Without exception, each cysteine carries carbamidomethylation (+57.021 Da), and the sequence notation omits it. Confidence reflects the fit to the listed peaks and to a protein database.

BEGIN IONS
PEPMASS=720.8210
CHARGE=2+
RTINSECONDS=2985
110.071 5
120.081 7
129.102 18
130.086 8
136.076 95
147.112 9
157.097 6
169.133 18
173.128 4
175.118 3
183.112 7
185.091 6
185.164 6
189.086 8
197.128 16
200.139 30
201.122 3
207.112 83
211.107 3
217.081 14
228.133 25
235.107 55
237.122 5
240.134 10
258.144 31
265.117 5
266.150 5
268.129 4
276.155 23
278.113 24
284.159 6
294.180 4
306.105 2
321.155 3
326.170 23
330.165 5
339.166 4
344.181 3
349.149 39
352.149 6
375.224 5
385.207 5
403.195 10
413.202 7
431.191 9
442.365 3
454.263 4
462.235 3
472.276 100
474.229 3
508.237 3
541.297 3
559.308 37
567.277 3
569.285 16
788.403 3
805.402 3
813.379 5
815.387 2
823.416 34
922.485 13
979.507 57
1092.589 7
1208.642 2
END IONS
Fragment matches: 120.08 = imm F, 129.10 = y1-H2O, 130.09 = y1-NH3, 136.08 = imm Y, 147.11 = y1, 189.09 = a2, 217.08 = b2, 294.18 = y2, 330.17 = b3, 349.15 = y6-NH3++, 567.28 = y5, 813.38 = y7-CH4SO
Possible sequences:
1. SELAYYM(ox)TGDFK, probability 90%
Modifications: oxidation on M7 | Elemental formula: C65H93N13O22S | Calculated mass: 1439.6279 Da | Error: -0.3 ppm | Matched intensity: 22% | Source protein: Autotransporter domain-containing protein (HMPREF9195_01204, A0AA87NRW3) | Residues: 474-485 | Neutral mass: 1439.627 Da | Stretches of unproven order: S1-E2, A4-M7, T8-D10

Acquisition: The sample: material: cell pellet. Proteins were digested with trypsin. The mass spectrometer was Q Exactive.